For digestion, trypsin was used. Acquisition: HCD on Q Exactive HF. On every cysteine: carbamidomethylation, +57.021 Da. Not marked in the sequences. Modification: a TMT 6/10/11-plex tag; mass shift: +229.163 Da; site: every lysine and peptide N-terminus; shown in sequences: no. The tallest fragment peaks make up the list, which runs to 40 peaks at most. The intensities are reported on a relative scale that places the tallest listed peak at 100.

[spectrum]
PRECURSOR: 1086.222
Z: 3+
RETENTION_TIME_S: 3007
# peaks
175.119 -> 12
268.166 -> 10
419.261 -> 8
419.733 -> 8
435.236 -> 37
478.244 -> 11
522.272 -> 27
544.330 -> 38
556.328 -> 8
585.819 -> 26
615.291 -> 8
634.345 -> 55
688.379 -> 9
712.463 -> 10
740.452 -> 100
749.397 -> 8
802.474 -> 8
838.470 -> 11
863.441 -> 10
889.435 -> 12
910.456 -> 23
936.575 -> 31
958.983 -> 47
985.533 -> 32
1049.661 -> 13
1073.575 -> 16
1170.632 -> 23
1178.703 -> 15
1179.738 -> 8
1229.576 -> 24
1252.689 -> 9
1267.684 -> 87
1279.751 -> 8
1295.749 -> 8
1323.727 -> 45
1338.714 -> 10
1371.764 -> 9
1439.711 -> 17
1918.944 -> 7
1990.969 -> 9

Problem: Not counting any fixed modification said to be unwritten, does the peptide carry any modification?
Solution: No, there is none to report.

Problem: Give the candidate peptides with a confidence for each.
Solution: NSLPVPVLETYNSCDAPPPLNNLSPYR (high)

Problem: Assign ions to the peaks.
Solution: 175.119 y1, 435.236 y3, 522.272 y4, 544.330 b3, 585.819 y10^2, 634.345 y11^2, 740.452 b5, 749.397 y6, 863.441 y7, 936.575 b7, 1049.661 b8, 1073.575 y9, 1170.632 y10, 1178.703 b9, 1267.684 y11, 1279.751 b10, 1338.714 y12, 1918.944 b15

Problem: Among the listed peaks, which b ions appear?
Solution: b3, b5, b7, b8, b9, b10 and b15.

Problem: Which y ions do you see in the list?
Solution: y1, y3, y4, y6, y7, y9, y10, y11 and y12.

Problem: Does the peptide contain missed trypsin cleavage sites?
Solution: None were missed.

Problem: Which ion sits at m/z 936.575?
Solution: The identity of the m/z 936.575 peak is b7: the first 7 residues (NSLPVPV), charge 1+.